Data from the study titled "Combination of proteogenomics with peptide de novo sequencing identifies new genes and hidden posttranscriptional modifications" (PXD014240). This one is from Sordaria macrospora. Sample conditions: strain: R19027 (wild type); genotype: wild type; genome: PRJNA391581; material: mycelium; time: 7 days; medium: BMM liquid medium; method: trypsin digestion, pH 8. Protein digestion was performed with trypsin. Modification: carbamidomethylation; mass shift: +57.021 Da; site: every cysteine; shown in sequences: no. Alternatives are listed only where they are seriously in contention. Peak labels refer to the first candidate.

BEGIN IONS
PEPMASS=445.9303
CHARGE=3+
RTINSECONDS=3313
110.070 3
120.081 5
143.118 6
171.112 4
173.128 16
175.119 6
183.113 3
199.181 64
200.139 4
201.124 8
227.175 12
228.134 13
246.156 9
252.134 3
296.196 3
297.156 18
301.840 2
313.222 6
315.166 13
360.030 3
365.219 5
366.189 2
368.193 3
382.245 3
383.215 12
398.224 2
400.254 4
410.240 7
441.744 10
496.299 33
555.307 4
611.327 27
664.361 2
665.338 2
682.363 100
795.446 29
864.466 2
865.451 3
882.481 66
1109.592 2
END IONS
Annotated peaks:
* 175.119 = y1
* 246.156 = y2
* 383.215 = y3
* 496.299 = y4
* 611.327 = y5
* 682.363 = y6
* 795.446 = y7
* 398.224 = y7 2+
* 882.481 = y8
* 441.744 = y8 2+
* 555.307 = y11 2+
* 227.175 = b2
* 366.189 = y3-NH3
* 665.338 = y6-NH3
* 864.466 = y8-H2O
* 865.451 = y8-NH3
* 199.181 = a2
* 143.118 = int. LG-CO
* 171.112 = int. LG
* 173.128 = int. IS-CO
* 183.113 = int. IS-H2O
* 201.124 = int. IS
* 228.134 = int. LGG
* 315.166 = int. GGIS
* 110.070 = immonium H
Best match: LLGGISIADLHAR [99%]
PTMs: none; Formula: C59H102N18O17; Theoretical neutral mass: 1334.7670 Da; Mass error: +1.5 ppm; Share of listed intensity explained: 87%; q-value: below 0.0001; Taxon: Sordaria macrospora; Order taken from the database: G3-I5